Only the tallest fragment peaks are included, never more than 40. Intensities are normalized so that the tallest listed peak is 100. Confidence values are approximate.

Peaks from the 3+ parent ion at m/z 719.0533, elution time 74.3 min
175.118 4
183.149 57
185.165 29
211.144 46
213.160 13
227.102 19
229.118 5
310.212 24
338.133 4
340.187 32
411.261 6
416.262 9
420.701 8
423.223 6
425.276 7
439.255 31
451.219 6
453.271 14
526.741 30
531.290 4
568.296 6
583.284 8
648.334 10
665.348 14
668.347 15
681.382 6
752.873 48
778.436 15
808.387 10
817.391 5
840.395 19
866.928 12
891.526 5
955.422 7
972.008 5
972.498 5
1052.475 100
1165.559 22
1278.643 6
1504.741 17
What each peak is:
y1 175.12
int PI-28 183.15
a2 185.17
int PI 211.14
b2 213.16
int EP 227.10
int VE 229.12
b3 310.21
int PEI 340.19
y3 416.26
y7^2+ 420.70
int PIVE 439.26
int PEIL 453.27
y9^2+ 526.74
y4 531.29
y10^2+ 583.28
y17^3+ 648.33
int PIVEPE 665.35
y5 668.35
y13^2+ 752.87
y14-18^2+ 808.39
y14^2+ 817.39
y7 840.40
y15^2+ 866.93
y8 955.42
y9 1052.48
y10 1165.56
y11 1278.64
y13 1504.74
Suggested sequence: IVPIVEPEILPDGDHDLQR, 99%
Calculated monoisotopic mass: 2154.1321 Da
Bonds covered: 14 of 18
From protein: Fructose-bisphosphate aldolase (100118253, A0A7M7Q3V4)
Location: 185-203
Protein's organism: Nasonia vitripennis
Order taken from the database: I1-V2, P7-E8, G13-D14, L17-Q18

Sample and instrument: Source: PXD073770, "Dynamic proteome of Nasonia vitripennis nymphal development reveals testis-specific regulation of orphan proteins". Taxon: Nasonia vitripennis. Digestion enzyme: trypsin. Mass spectrometer used: Q Exactive HF.